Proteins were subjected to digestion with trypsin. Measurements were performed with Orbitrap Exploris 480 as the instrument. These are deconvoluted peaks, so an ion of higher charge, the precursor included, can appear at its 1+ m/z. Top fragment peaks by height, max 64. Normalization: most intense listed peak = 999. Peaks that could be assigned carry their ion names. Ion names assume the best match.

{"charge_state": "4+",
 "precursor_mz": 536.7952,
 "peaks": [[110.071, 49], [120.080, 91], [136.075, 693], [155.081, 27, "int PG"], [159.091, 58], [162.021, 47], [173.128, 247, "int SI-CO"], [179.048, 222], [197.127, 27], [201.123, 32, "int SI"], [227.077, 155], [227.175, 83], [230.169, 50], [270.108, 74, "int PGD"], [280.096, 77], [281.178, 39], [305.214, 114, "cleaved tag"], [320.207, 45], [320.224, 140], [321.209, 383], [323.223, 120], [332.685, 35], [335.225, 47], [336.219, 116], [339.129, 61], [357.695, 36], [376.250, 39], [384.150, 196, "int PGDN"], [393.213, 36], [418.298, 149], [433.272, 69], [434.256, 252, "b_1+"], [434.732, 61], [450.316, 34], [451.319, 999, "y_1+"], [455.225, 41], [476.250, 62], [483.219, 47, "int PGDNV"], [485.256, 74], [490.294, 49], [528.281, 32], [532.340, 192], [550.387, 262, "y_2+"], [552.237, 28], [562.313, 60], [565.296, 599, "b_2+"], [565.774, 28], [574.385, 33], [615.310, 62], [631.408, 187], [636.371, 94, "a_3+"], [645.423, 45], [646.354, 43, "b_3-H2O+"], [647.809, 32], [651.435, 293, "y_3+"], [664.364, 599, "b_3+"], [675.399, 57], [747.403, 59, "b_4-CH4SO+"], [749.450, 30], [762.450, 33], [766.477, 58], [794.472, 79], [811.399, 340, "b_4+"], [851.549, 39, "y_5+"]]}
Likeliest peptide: [+304.2071]-EMVM[+15.9949]PGDNVSITVK[+304.2071]
Chance of being right: 99%
Other contenders: none
Modified residues: a TMTpro tag on the N-terminus, oxidation on M4 and a TMTpro tag on K14; Mass error: +0.1 ppm; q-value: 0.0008; Order not shown by the fragments: P5-V9, S10-I11